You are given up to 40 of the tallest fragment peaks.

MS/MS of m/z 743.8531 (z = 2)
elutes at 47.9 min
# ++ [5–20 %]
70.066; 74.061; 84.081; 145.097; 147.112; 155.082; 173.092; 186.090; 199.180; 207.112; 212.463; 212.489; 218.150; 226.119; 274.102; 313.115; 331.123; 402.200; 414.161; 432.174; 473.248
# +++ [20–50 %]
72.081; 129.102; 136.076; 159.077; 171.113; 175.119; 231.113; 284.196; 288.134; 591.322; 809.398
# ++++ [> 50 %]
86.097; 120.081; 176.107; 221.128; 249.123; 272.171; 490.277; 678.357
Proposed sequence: FTGTGDVMSTPAFR
Certainty: 90%
Also possible: nothing close
Mods: none
Monoisotopic mass: 1485.6922 Da
Matched intensity: 53%
Source protein: Permease component (SalY) (R53137_KAKDMLNK_01160, A0ABM9MY30)
Taxon: Fructobacillus tropaeoli
Measured neutral mass: 1485.692 Da
Order not fixed by the main ion series: F1-T2, G3-V7, P11-F13
What each peak is: 70.07 -> imm(P); 72.08 -> imm(V); 74.06 -> imm(T); 120.08 -> imm(F); 159.08 -> int(TG); 175.12 -> y1; 221.13 -> a2; 231.11 -> b2-H2O; 249.12 -> b2; 274.10 -> int(TGD); 288.13 -> b3-H2O; 331.12 -> int(GTGD); 473.25 -> y4-NH3; 490.28 -> y4; 591.32 -> y5; 678.36 -> y6; 809.40 -> y7

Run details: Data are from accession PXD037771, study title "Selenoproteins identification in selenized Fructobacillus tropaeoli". Species sampled: Fructobacillus tropaeoli. Recorded for this sample: strain: CRL 2034; material: cell-free extract; medium: MRSf; time: 24 h growth; extract: size-exclusion chromatography selenium peak fraction, trypsin digest. The protease here was trypsin. Fragmentation was carried out by HCD, with Q Exactive HF as the instrument.